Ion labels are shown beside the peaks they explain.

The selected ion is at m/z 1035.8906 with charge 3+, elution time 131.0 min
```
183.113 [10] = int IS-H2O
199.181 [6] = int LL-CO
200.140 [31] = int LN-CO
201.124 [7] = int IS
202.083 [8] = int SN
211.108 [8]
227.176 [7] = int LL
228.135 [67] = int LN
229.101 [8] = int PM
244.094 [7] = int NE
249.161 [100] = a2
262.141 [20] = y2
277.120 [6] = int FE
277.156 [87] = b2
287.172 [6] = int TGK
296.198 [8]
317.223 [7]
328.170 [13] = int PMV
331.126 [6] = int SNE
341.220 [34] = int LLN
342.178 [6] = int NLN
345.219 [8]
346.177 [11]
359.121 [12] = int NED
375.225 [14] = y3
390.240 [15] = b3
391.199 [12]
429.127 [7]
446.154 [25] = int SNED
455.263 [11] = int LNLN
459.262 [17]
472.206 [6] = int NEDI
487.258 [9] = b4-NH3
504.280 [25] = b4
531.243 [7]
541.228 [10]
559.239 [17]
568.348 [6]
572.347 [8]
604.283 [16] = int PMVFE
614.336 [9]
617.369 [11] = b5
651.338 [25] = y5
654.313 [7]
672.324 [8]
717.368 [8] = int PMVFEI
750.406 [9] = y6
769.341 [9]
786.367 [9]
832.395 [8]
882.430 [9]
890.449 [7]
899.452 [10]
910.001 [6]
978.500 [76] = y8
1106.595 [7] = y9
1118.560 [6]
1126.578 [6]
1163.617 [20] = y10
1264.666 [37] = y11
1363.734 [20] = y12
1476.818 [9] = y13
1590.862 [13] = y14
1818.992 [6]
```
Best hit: YLLNISNEDILNLNLVTGKPMVFEIDK (prob. 0.99)
Mods: none
Molecular formula: C141H229N33O43S
Share of listed intensity explained: 78%
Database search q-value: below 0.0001
Species: Fusobacterium nucleatum
Observed mass: 3104.650 Da
Order taken from the database: Y1-L2, S6-L13, P20-M21, F23-E24, D26-K27

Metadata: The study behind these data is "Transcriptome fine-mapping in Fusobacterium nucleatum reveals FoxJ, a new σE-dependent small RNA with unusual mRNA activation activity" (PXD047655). The sample was taken from Fusobacterium nucleatum subsp. nucleatum ATCC 23726. Sample conditions: strain: ATCC 23726; material: cells; genome: NZ_CP028109.1. Protease: trypsin. Precursors were fragmented using HCD; instrument: Orbitrap Fusion.